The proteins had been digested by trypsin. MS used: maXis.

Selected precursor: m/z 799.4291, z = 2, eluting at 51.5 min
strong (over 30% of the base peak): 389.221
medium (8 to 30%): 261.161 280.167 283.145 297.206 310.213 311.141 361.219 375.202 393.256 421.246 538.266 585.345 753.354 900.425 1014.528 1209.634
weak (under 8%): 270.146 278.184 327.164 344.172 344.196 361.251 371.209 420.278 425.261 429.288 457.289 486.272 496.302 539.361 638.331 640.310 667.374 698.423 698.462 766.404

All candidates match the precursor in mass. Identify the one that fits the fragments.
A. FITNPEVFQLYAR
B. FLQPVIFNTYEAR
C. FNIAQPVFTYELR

FLQPVIFNTYEAR, labeled B. Matched b and y ions: 1 for A, 10 for B and 1 for C.

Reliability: firm, 99%
Annotation:
m/z 375.202: y3 +EAR
m/z 538.266: y4 +Y
m/z 753.354: y6 +NT
m/z 900.425: y7 +F
m/z 1209.634: y10 +PVI
m/z 261.161: b2 +FL
m/z 389.221: b3 +Q
m/z 486.272: b4 +P
m/z 585.345: b5 +V
m/z 698.423: b6 +I
m/z 371.209: b3-18
m/z 361.219: a3
m/z 310.213: PVI internal